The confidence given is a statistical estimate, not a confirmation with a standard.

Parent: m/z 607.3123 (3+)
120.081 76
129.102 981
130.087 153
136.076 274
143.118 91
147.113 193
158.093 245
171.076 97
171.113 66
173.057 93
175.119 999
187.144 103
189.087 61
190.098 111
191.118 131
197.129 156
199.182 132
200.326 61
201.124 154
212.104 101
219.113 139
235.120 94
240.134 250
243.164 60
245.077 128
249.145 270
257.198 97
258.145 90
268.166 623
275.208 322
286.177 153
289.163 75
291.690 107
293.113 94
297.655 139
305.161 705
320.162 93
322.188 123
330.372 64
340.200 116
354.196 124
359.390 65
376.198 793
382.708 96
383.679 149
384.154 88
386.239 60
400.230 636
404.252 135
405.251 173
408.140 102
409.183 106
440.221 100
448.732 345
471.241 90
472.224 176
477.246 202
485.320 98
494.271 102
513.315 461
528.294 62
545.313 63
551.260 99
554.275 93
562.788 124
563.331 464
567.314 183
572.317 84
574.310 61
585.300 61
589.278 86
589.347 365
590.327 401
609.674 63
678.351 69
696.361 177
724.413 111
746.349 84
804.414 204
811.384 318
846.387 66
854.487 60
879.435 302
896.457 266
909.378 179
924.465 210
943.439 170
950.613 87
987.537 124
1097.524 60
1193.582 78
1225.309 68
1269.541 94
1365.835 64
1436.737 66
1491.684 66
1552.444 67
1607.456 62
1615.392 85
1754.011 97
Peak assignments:
129.102: y1-H2O
130.087: y1-NH3
136.076: immonium Y
147.113: y1
257.198: y2-H2O
275.208: y2
354.196: b6-NH3^2
382.708: b7-NH3^2
384.154: PNGD internal
386.239: y3-H2O
400.230: b3
404.252: y3
408.140: DEY internal
440.221: b8-NH3^2
448.732: b8^2
485.320: a4
513.315: b4
554.275: b10-NH3^2
562.788: b10^2
567.314: y4
678.351: y5-H2O
696.361: y5
724.413: b6
811.384: y6
879.435: b8-NH3
896.457: b8
924.465: y7
Hits:
- RKDLPNGDIDEYEKK [0.99]
Mass error: +2.1 ppm; Intensity explained: 35%; Backbone bonds with an ion: 10 of 14; Protein match: ATP-dependent RNA helicase DDX50 (DDX50, Q9BQ39); Location: 93-107; Measured neutral mass: 1818.915 Da; Residues whose order the peaks leave open: R1-D3, P5-N6, G7-D8

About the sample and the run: The sample was obtained from Homo sapiens. Proteins were digested with trypsin. The spectra were recorded with HCD fragmentation.